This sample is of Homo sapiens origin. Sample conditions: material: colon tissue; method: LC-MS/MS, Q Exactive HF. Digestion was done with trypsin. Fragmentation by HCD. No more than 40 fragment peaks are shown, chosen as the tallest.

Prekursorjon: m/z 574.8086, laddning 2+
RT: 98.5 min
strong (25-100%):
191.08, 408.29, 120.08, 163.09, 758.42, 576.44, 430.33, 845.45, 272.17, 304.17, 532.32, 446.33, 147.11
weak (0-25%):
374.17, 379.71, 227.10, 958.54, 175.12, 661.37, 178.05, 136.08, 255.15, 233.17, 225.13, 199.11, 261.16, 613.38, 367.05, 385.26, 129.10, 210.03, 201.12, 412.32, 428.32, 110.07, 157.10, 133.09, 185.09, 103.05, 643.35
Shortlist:
1) [Carbamyl]-FLSPEFIPR | very high
Mods: carbamylation on the N-terminus | Chemical formula: C55H81N13O14 | Theoretical neutral mass: 1147.6026 Da | Species: Homo sapiens | Measured neutral mass: 1147.603 Da | Order taken from the database: none
Fragment matches: 175.12: y1; 272.17: y2; 385.26: y3; 532.32: y4; 661.37: y5; 758.42: y6; 379.71: y6(2+); 845.45: y7; 958.54: y8; 191.08: b1; 304.17: b2; 255.15: y2-NH3; 643.35: y5-H2O; 163.09: a1; 157.10: internal SP-CO; 185.09: internal SP; 199.11: internal PE-CO; 201.12: internal LS; 227.10: internal PE; 233.17: internal FI-CO; 261.16: internal FI; 374.17: internal PEF; 120.08: Imm-F